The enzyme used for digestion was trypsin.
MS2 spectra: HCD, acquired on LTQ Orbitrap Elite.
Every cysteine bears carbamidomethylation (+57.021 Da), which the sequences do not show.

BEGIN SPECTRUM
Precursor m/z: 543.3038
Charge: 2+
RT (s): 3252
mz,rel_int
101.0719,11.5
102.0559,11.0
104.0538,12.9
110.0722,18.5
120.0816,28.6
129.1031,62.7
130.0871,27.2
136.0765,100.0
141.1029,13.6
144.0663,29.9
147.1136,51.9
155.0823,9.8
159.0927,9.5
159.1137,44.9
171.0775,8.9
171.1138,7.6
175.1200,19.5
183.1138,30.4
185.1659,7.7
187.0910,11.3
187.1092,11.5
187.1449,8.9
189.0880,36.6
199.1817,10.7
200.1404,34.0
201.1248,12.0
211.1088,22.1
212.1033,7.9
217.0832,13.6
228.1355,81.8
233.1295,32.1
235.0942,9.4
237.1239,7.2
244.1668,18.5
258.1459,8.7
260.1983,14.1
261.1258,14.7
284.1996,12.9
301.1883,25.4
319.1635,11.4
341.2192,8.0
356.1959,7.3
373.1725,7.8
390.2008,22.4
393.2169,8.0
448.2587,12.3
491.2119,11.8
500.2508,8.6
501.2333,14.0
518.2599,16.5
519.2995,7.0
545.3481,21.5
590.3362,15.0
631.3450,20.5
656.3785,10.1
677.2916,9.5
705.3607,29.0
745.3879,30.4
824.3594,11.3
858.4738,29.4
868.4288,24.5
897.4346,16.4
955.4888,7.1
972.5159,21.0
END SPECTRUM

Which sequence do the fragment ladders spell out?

Precursor m/z 543.3038, charge 2+, neutral mass 1084.593 Da.

y ions read from the C-terminal end; the starting point is water plus a proton (19.018):
y1 147.1136: +128.0958 = K
y3 390.2008: +243.0872 = a gap, perhaps D + Q, or E + N, or G + W
y4 518.2599: +128.0591 = Q
y5 631.3450: +113.0851 = L/I
y6 745.3879: +114.0429 = N
y7 858.4738: +113.0859 = L/I
y8 972.5159: +114.0421 = N
From: last y ion; to: whole peptide (MH+); difference: 113.08 = L/I

From the N-terminus, the b series, with one proton (1.007) as its origin:
b2 228.1355: +227.1282 = a gap, perhaps A + R, or L/I + N, or Q + V
b3 341.2192: +113.0837 = L/I

From these steps alone: LNLNLQ[gap 243.0872]K. Mass does not tell L from I, so L stands for either.

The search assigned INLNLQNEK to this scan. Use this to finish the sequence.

243.0872 Da is NE, whose residues add up to 243.086.
The peptide's calculated mass is 1084.588 Da.

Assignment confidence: 0.99
Fragment assignments: imm(Q) (101.0719), imm(E) (102.0559), y1-H2O (129.1031), y1-NH3 (130.0871), y1 (147.1136), a2 (200.1404), b2-NH3 (211.1088), b2 (228.1355), y2-H2O (258.1459), b3 (341.2192), int NLQ (356.1959), y3-NH3 (373.1725), y3 (390.2008), y4-H2O (500.2508), y4-NH3 (501.2333), y4 (518.2599), y5 (631.3450), y6 (745.3879), y7 (858.4738), y8-NH3 (955.4888), y8 (972.5159)